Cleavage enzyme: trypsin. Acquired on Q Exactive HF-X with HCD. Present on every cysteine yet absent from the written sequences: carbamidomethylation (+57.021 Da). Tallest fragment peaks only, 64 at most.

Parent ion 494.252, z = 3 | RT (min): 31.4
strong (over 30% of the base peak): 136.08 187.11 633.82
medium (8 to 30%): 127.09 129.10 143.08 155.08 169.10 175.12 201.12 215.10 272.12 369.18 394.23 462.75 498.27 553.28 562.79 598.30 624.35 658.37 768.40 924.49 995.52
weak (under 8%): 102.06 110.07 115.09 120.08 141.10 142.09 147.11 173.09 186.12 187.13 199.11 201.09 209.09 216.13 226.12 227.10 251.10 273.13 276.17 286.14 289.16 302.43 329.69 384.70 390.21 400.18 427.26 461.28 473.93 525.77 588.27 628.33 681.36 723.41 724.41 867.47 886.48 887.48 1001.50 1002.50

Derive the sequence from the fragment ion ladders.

Taking the precursor at m/z 494.252 with its charge of 3+, we get a neutral mass of 1479.734 Da.

In the y series, reading runs from the C-terminus and begins at water plus a proton (19.018):
y1 175.12: +156.10 = R
y ion 289.16: +114.04 = a mass that would fit N, or G + G
y ion 390.21: +101.05 = T
y ion 553.28: +163.07 = Y
y ion 681.36: +128.08 = K
y ion 768.40: +87.04 = S
y ion 867.47: +99.07 = V
y ion 924.49: +57.02 = G
y ion 995.52: +71.03 = A
Step from the last y ion to MH+: 485.22 = a stretch that the mass alone does not identify

Stepping through the b ions from the N-terminus, beginning from a proton (1.007):
b2 215.10: +214.09 = a gap that fits D + V (order open)
b3 286.14: +71.04 = A

b 286.14 plus y 995.52 differs from the neutral mass plus two protons by 200.09 = a gap that fits A + E (order open)

Sequence with mass gaps: (214.09 Da)A(200.09 Da)AGVSKYT(114.04 Da)R.

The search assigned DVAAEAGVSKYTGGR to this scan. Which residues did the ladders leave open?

214.09 = DV (calculated 214.095)
200.09 = AE (calculated 200.080)
114.04 = GG (calculated 114.043)
The peptide's calculated mass is 1479.732 Da.

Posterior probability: 0.99
Assigned peaks: 187.11 a2, 136.08 imm(Y), 633.82 y13^2+, 215.10 b2, 768.40 y7, 498.27 y10^2+, 924.49 y9, 553.28 y5, 272.12 internal AAE, 143.08 internal AA, 462.75 y9^2+, 598.30 y12^2+, 995.52 y10, 175.12 y1, 562.79 y11^2+, 102.06 imm(E), 681.36 y6, 201.09 internal AE, 390.21 y4, 115.09 internal AA-CO, 384.70 y7^2+, 286.14 b3, 867.47 y8, 173.09 internal AE-CO, 216.13 internal SK, 289.16 y3